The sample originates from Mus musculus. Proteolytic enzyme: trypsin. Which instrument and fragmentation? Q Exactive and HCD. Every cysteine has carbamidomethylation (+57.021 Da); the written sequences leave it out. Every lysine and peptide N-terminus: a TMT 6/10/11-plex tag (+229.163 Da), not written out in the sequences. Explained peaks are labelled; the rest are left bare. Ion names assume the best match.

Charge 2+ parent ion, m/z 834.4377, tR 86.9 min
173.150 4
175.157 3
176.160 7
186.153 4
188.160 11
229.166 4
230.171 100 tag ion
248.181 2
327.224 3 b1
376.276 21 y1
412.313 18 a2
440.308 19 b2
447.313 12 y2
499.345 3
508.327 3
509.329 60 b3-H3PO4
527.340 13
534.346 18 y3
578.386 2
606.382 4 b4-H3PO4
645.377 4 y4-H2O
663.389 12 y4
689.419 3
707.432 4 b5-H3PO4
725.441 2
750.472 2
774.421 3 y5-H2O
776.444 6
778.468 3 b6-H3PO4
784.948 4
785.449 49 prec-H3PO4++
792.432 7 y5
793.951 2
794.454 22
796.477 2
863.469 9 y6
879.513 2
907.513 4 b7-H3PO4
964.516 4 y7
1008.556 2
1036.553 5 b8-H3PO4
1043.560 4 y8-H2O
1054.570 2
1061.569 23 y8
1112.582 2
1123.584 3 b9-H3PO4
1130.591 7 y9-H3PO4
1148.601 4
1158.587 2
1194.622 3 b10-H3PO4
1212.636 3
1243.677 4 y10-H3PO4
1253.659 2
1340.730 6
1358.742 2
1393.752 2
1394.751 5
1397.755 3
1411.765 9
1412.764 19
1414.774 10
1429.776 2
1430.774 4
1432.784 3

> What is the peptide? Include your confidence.
PLS(+79.97)PTAEESAK, probability 0.99

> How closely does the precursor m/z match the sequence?
Calculation gives m/z 834.4365, hence an error of +1.4 ppm.

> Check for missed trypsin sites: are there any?
Missed sites: 0.